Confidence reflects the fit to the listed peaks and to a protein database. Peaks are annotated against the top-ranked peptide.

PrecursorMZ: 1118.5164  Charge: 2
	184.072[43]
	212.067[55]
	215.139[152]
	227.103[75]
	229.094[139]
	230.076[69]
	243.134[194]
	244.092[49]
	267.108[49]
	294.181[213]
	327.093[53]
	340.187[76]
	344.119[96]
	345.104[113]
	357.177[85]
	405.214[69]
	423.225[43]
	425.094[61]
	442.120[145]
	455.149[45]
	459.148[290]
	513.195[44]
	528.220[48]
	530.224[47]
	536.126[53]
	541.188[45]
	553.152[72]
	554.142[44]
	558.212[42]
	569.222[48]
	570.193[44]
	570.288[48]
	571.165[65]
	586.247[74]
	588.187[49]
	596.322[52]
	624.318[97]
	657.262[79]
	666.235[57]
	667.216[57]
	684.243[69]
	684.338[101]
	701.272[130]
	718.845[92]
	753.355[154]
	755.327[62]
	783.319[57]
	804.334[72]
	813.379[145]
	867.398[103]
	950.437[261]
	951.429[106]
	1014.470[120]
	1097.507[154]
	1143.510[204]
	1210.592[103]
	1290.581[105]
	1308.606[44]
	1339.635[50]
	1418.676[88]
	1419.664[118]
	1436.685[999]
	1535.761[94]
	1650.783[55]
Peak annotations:
215.139 → a(2)
227.103 → internal PE
229.094 → internal NN
230.076 → internal ND
243.134 → b(2)
244.092 → internal EN
267.108 → internal HE
294.181 → y(2)
340.187 → internal PEL
344.119 → internal NND
345.104 → internal NDD
357.177 → b(3)
405.214 → y(3)-18
423.225 → y(3)
459.148 → internal NNDD
528.220 → internal FHEN
569.222 → b(5)-17
570.288 → y(4)
586.247 → b(5)
624.318 → internal PELFH
684.243 → b(6)-17
684.338 → y(5)
701.272 → b(6)
718.845 → y(11)^2
753.355 → internal PELFHE
783.319 → b(7)-17
813.379 → y(6)
950.437 → y(7)
1097.507 → y(8)
1210.592 → y(9)
1339.635 → y(10)
1418.676 → y(11)-18
1419.664 → y(11)-17
1436.685 → y(11)
1535.761 → y(12)
1650.783 → y(13)
What it could be:
  LENNDDVPELFHENFEFK (0.99)
Mods: none | Chemical formula: C101H142N24O34 | Monoisotopic mass: 2235.0120 Da | Matched intensity: 70% | Observed mass: 2235.018 Da

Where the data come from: Species in the dataset: Caenorhabditis elegans and Homo sapiens. Proteolysis was carried out with trypsin. These are HCD spectra acquired on Q Exactive HF.